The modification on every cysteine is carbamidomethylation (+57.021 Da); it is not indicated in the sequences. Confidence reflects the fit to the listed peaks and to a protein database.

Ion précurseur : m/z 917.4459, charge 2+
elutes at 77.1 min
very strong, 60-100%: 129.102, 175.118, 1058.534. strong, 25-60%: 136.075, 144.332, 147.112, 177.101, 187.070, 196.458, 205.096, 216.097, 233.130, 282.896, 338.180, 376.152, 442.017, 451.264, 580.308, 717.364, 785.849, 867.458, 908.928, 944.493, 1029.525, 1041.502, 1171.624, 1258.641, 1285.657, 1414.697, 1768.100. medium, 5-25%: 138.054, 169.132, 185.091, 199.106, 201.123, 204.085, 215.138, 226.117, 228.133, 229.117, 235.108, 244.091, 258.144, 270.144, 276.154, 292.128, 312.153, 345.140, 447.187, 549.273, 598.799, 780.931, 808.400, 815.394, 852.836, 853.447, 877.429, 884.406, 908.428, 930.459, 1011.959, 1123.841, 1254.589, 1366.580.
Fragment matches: y1 +R 175.118 | y2 +Y 338.180 | y3 +I 451.264 | y4 +E 580.308 | y5 +H 717.364 | y7 +NL 944.493 | y8 +N 1058.534 | y9 +I 1171.624 | y10 +N 1285.657 | y11 +E 1414.697 | y13^2 +SQ 815.394 | b2 +GF 205.096 | b3 +S 292.128 | b11 1254.589 | y8-NH3 1041.502 | b12-NH3 1366.580 | a2 177.101 | parent-H2O^2 908.428 | parent-NH3^2 908.928 | internal-SQE 345.140 | imm. Y 136.075
Assignment: GFSQENINNLHEIYR (99%)
Molecular formula: C80H120N24O26
Precursor error: -1.8 ppm
Cleavages seen: 12 of 14
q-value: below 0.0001
Source protein: Poly (ADP-ribose) polymerase family, member 12a (PARP12, A0A671YKI1)
Protein positions: 208-222
Taxon: Sparus aurata
Neutral mass: 1832.877 Da

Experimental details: Material from Sparus aurata was analysed. Sample conditions: material: skin mucus; treatment: hypoxia. The protease used was trypsin. Which instrument? Q Exactive.